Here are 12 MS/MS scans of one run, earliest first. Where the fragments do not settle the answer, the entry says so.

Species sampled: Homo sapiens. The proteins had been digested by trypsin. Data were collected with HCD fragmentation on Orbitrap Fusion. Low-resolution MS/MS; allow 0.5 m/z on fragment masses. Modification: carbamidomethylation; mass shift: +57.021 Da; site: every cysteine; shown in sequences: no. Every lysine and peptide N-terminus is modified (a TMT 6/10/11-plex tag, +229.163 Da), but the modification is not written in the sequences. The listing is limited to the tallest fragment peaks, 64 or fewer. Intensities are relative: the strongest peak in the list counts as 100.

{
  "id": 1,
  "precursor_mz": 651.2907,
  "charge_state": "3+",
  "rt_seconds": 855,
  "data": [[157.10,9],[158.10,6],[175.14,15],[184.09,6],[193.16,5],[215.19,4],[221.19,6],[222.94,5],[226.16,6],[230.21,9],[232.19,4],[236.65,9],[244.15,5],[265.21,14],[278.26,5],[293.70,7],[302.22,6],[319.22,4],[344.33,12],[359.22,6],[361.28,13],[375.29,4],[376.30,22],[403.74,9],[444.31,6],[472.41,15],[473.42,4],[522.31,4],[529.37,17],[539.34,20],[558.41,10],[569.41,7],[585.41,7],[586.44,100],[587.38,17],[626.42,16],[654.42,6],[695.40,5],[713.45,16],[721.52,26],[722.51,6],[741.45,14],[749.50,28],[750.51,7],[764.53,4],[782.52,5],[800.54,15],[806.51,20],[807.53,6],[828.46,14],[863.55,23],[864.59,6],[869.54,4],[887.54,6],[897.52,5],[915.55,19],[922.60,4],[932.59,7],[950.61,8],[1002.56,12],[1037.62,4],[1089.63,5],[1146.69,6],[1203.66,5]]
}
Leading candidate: NQGGYGGSSS[Formyl]SSSYGSGR (confidence 0.30); or NQGGYGGSSSS[Formyl]SSYGSGR (confidence 0.20); or NQGGYGGSS[Formyl]SSSSYGSGR (confidence 0.15); or NQGGYGGSSSSSS[Formyl]YGSGR (confidence 0.10)
Ions assigned (top candidate): y1 175.14 | y2-17 215.19 | y2 232.19 | y3-17 302.22 | y3 319.22 | b1 344.33 | y4 376.30 | a2 444.31 | b2 472.41 | b2 isotope 473.42 | y5-17 522.31 | b3 529.37 | y5 539.34 | a4 558.41 | b4-17 569.41 | b4 586.44 | b4 isotope 587.38 | y6 626.42 | y7-18 695.40 | y7 713.45 | a5 721.52 | b5 749.50 | b5 isotope 750.51 | y8-18 782.52 | y8 800.54 | b6 806.51 | b6 isotope 807.53 | b7 863.55 | b7 isotope 864.59 | y9-18 897.52 | y9 915.55 | a8 922.60 | b8-18 932.59 | b8 950.61 | y10 1002.56 | b9 1037.62 | y11 1089.63 | y12 1146.69 | y13 1203.66

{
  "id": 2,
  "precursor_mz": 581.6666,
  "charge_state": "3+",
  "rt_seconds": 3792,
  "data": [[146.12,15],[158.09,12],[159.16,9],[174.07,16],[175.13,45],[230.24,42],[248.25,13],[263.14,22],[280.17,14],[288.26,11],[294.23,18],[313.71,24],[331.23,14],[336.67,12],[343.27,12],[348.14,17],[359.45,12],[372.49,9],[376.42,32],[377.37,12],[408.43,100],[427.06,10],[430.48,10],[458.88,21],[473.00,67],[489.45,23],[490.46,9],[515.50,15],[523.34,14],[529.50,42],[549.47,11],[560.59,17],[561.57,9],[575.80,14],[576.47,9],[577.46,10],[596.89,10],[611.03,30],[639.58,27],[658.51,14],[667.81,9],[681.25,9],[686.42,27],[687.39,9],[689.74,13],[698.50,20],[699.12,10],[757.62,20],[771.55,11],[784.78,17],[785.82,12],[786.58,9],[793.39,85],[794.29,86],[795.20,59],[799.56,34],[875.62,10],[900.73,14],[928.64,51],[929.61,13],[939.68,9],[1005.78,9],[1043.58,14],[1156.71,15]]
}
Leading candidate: KLDELYGTW[Trp->Kynurenin]R (confidence 0.90)
PTMs: oxidation to kynurenine on W9
Organism: Homo sapiens
Ions assigned: y1-17 158.09 | y1 175.13 | b1^2 294.23 | b3^2 408.43 | b4^2 473.00 | y4 523.34 | b5^2 529.50 | parent-18^3 575.80 | b6^2 611.03 | b7^2 639.58 | y5 686.42 | y5 isotope 687.39 | y6 799.56 | y7 928.64 | y7 isotope 929.61 | y8 1043.58 | y9 1156.71

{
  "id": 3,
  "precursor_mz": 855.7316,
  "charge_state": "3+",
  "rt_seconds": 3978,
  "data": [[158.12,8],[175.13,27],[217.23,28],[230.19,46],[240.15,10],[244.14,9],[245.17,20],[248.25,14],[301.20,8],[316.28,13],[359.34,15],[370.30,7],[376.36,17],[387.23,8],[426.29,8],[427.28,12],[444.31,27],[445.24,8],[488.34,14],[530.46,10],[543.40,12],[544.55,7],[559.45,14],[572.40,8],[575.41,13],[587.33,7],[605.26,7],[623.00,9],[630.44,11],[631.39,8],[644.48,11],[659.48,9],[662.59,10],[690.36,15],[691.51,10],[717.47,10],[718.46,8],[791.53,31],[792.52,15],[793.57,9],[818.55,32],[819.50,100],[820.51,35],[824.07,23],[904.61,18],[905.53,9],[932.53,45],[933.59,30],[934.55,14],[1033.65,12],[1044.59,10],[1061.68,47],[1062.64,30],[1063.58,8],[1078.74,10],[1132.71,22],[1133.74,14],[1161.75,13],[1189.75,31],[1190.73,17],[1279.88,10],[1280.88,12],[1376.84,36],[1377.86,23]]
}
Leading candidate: EESS[Formyl]ELEQPFAQDTSSVGPDR (confidence 0.70); or EES[Formyl]SELEQPFAQDTSSVGPDR (confidence 0.05)
Ions assigned (top candidate): y1-17 158.12 | y1 175.13 | b1 359.34 | y3-17 370.30 | y3 387.23 | y4-18 426.29 | y4-17 427.28 | y4 444.31 | y4 isotope 445.24 | b2 488.34 | y5 543.40 | b3 575.41 | y6 630.44 | b4 690.36 | y7 717.47 | a5 791.53 | y8 818.55 | b5 819.50 | b5 isotope 820.51 | a6 904.61 | b6 932.53 | a7 1033.65 | y10-17 or b7-17 1044.59 | y11 1132.71 | y11 isotope 1133.74 | a8 1161.75 | b8 1189.75 | b8 isotope 1190.73 | y12 1279.88 | y13 1376.84 | y13 isotope 1377.86

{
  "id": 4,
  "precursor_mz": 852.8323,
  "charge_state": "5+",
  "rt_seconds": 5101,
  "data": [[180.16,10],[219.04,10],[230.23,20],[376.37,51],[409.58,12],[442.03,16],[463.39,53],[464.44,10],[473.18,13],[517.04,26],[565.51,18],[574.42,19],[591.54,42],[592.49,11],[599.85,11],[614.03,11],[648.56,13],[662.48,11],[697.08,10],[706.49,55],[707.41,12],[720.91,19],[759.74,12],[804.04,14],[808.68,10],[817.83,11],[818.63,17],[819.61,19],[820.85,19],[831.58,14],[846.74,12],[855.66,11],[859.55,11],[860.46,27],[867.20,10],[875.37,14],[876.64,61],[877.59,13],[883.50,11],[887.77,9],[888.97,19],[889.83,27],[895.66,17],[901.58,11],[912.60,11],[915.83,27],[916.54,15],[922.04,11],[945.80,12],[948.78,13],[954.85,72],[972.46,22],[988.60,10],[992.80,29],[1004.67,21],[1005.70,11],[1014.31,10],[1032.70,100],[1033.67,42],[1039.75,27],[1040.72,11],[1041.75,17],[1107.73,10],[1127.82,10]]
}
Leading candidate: YGPQYGHPPPPPPPPEYGPHADSPVLM[Oxidation]VYGLDQSK as its M+1 isotope (confidence 0.98)
PTMs: oxidation on M27
Organism: Homo sapiens
Ions assigned: y1 376.37 | y2 463.39 | y2 isotope 464.44 | b7^2 517.04 | b8^2 565.51 | y3-17 574.42 | y3 591.54 | y3 isotope 592.49 | b9^2 614.03 | b10^2 662.48 | y4 706.49 | y4 isotope 707.41 | b12^2 759.74 | y5 819.61 | y6 876.64 | b6 895.66 | b25^3 954.85 | a7 1004.67 | b7 1032.70 | b7 isotope 1033.67 | y7 1039.75 | y7 isotope 1040.72

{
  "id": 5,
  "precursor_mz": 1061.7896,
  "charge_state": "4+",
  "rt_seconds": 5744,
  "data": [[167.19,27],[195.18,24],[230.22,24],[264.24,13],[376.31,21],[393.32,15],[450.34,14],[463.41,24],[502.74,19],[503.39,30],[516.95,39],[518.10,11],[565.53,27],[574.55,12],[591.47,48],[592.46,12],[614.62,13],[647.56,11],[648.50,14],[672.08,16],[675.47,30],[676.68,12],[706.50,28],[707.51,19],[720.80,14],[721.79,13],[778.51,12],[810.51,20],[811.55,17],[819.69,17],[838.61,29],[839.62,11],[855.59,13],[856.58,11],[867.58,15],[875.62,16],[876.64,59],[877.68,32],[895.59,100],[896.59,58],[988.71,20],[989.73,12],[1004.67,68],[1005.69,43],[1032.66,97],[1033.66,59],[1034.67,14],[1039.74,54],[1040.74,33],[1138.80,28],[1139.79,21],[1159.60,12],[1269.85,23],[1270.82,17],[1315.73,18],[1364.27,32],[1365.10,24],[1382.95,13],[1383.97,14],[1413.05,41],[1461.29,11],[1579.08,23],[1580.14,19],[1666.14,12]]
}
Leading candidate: YGPQYGHPPPPPPPPEYGPHADSPVLMVYGLDQSK as its M+1 isotope (confidence 0.85)
PTMs: only the fixed ones
Organism: Homo sapiens
Ions assigned: y1 376.31 | b1 393.32 | b2 450.34 | y2 463.41 | b7^2 516.95 | b8^2 565.53 | y3-17 574.55 | y3 591.47 | y3 isotope 592.46 | b4 675.47 | y4 706.50 | y5 819.69 | b5 838.61 | b5 isotope 839.62 | a6 867.58 | y6 876.64 | y6 isotope 877.68 | b6 895.59 | b6 isotope 896.59 | a7 1004.67 | b7 1032.66 | b7 isotope 1033.66 | y7 1039.74 | y7 isotope 1040.74 | y8 1138.80 | y8 isotope 1139.79 | y9 1269.85 | y9 isotope 1270.82 | y10 1382.95 | y10 isotope 1383.97 | y12 1579.08 | y12 isotope 1580.14 | y13 or y29-18^2 1666.14

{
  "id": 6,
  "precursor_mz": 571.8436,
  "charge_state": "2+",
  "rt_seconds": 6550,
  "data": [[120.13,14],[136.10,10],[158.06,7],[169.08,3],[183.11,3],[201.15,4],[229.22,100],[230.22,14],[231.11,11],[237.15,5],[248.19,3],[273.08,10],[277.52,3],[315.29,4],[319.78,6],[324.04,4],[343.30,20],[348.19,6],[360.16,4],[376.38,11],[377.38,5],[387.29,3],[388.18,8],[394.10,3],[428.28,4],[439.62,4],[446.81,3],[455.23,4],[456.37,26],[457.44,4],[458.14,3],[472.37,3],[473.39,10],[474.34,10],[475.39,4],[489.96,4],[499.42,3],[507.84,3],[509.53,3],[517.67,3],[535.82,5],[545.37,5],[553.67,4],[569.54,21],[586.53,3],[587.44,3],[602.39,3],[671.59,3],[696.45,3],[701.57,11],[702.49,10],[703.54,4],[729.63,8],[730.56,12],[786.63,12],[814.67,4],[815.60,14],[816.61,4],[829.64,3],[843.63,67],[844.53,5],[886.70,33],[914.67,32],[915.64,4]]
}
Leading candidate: LLLCGGAPL (confidence 0.99)
PTMs: only the fixed ones
Organism: Homo sapiens
Specificity: one end was not made by the enzyme
Ions assigned: y2 229.22 | a1 315.29 | b1 343.30 | b2 456.37 | b2 isotope 457.44 | b3 569.54 | a4 701.57 | b4 729.63 | b5 786.63 | a6 815.60 | b6 843.63 | b6 isotope 844.53 | a7 886.70 | b7 914.67 | b7 isotope 915.64

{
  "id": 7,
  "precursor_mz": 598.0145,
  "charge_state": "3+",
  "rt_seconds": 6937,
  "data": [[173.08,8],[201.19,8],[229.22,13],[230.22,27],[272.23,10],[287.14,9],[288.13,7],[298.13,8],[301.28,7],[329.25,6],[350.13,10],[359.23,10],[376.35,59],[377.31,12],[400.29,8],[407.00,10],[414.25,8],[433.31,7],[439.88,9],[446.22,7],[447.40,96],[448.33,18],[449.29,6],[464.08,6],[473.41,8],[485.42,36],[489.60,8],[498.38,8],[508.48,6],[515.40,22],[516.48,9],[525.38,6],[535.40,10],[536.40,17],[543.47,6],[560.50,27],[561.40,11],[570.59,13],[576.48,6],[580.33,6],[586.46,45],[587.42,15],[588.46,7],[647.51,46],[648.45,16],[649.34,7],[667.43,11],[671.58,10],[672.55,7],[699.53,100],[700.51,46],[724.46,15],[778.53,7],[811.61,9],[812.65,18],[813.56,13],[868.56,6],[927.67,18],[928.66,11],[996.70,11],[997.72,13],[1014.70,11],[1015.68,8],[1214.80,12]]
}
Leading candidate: AVDALIDSMSLAK (confidence 0.99)
PTMs: only the fixed ones
Organism: Homo sapiens
Specificity: one end was not made by the enzyme
Ions assigned: b1 301.28 | y1 376.35 | y1 isotope 377.31 | b2 400.29 | b6^2 407.00 | y6^2 433.31 | y2 447.40 | y2 isotope 448.33 | b3 515.40 | b3 isotope 516.48 | y3-17 543.47 | y3 560.50 | y3 isotope 561.40 | b4 586.46 | b4 isotope 587.42 | y4 647.51 | y4 isotope 648.45 | b5 699.53 | b5 isotope 700.51 | y5 778.53 | b6 812.65 | b7 927.67 | b7 isotope 928.66 | b8 1014.70 | b8 isotope 1015.68

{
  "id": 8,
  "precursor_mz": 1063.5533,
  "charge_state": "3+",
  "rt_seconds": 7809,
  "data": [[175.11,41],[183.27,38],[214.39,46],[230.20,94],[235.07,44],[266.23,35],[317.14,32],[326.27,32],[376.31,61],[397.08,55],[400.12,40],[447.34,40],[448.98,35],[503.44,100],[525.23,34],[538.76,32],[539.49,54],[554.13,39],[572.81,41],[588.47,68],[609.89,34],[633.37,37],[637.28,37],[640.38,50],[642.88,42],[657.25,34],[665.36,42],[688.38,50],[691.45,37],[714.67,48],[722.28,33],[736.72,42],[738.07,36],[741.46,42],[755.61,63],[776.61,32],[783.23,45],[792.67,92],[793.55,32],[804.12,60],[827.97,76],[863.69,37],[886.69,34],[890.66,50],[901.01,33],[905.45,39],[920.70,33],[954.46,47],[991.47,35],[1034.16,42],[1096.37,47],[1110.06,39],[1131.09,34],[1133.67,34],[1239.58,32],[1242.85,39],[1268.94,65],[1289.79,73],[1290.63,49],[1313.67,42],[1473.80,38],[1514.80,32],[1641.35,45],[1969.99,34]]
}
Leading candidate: SGTISTSAAAAAAALEASNASSYLTSASSLAR as its M+1 isotope (confidence 0.98)
PTMs: only the fixed ones
Organism: Homo sapiens
Ions assigned: y1 175.11 | b1 317.14 | a3 447.34 | b4 588.47 | y7 691.45 | y14^2 714.67 | b6 776.61 | y8 792.67 | b7 863.69 | y9 905.45 | y12 1242.85 | b13 1289.79 | b13 isotope 1290.63 | y13 1313.67 | b15 1473.80 | y15 1514.80 | y20 1969.99

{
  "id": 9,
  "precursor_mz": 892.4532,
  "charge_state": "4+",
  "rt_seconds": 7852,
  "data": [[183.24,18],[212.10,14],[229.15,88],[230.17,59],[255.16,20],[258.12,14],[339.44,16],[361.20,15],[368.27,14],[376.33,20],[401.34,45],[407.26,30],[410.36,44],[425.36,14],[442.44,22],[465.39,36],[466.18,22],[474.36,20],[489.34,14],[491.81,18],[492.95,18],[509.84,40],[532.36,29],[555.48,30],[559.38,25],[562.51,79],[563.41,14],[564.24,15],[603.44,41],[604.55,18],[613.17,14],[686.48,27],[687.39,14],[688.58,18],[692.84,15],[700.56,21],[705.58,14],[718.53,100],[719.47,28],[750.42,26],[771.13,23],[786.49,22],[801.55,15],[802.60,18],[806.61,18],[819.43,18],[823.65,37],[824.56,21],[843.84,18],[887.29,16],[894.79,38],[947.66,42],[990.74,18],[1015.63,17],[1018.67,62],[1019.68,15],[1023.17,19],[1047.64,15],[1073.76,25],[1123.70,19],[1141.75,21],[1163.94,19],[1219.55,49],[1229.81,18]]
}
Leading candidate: SGSAADTQAVADAVTYQLGFHSIELNEPPLVH (confidence 0.90)
PTMs: only the fixed ones
Organism: Homo sapiens
Specificity: one end was not made by the enzyme
Ions assigned: y2 255.16 | y3 368.27 | b7^2 410.36 | y4 465.39 | b4 532.36 | y5 562.51 | y5 isotope 563.41 | b5 603.44 | b5 isotope 604.55 | b6-18 700.56 | b6 718.53 | b6 isotope 719.47 | b7-18 801.55 | b7 819.43 | b8 947.66 | b9 or b19^2 1018.67 | y9 or y18^2 1047.64 | y11-18 1229.81

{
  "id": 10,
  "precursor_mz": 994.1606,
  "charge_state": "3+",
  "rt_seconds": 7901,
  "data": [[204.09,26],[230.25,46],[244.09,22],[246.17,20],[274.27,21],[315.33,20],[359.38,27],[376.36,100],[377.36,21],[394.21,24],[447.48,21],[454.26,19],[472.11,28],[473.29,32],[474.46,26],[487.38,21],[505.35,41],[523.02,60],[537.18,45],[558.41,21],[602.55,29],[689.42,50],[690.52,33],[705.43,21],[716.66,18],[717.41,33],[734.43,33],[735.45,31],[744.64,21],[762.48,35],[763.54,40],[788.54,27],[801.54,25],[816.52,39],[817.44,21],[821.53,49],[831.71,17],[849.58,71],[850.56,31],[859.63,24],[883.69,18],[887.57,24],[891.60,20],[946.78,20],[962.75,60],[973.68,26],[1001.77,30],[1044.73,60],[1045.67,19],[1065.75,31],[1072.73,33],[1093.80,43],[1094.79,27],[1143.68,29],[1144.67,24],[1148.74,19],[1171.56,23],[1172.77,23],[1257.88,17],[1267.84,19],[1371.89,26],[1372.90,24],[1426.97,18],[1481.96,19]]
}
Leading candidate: AEGSDVANAVLDGADCIMLSGET[Formyl]AK (confidence 0.60); or AEGSDVANAVLDGADCIMLS[Formyl]GETAK (confidence 0.25)
Organism: Homo sapiens
Ions assigned (top candidate): y1-17 359.38 | y1 376.36 | y1 isotope 377.36 | y2 447.48 | b3 487.38 | b9^2 523.02 | y3-18 558.41 | b5 689.42 | y4 705.43 | y5 762.48 | b6 788.54 | y6 849.58 | y6 isotope 850.56 | b7 859.63 | y7 962.75 | b8 973.68 | b9 1044.73 | b9 isotope 1045.67 | y8 1093.80 | y8 isotope 1094.79 | b10 1143.68 | b10 isotope 1144.67 | b23^2 1267.84 | b12 1371.89 | b12 isotope 1372.90 | y11 1481.96

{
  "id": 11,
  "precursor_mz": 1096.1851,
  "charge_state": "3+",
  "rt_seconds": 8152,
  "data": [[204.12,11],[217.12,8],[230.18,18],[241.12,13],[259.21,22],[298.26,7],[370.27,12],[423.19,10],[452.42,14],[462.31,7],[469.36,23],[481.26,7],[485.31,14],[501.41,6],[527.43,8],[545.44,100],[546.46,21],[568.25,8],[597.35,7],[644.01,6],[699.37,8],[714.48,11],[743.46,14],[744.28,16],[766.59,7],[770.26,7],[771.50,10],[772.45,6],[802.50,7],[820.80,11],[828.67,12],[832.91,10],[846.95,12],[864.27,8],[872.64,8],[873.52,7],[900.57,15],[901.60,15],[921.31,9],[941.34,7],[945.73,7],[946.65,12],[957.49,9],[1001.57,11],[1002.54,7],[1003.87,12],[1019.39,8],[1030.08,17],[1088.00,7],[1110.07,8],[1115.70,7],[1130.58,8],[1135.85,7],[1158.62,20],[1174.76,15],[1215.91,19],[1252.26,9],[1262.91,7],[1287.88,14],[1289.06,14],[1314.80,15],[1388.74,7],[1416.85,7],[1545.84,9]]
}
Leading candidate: TTIPEEEEEEEEAAGVVVEEELFHQQG (confidence 0.90)
PTMs: only the fixed ones
Organism: Homo sapiens
Specificity: one end was not made by the enzyme
Ions assigned: y2 204.12 | y4 469.36 | b3-18 527.43 | b3 545.44 | b3 isotope 546.46 | b5 or y14^2 771.50 | a6 872.64 | b6 900.57 | b8 1158.62 | b9 1287.88 | b9 isotope 1289.06 | y11 1314.80 | a10 1388.74 | b10 1416.85 | b11 1545.84

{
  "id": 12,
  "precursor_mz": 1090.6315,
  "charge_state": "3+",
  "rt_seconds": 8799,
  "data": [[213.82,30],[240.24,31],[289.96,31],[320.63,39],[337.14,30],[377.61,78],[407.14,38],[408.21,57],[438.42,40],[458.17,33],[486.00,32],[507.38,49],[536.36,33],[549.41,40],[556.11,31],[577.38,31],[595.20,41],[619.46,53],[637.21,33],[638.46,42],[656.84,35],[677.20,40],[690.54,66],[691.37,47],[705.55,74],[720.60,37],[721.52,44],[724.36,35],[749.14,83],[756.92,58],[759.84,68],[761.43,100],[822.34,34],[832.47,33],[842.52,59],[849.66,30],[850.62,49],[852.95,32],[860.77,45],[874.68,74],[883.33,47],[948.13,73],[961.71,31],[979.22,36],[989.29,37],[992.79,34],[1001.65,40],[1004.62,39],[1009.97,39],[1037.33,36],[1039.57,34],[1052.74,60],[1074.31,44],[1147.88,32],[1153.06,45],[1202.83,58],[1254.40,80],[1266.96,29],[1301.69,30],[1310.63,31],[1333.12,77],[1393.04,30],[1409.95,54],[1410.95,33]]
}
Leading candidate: AVTPPM[Oxidation]PLLTPATPGGLPPAAAVAAAAATAK as its M+1 isotope (confidence 0.75)
Ions assigned: y4 619.46 | y5 690.54 | y6 761.43 | y7 832.47 | b6 842.52 | b18^2 979.22 | y22^2 or b8 1052.74 | b10 1266.96 | y14-17 1393.04 | y14 1409.95 | y14 isotope 1410.95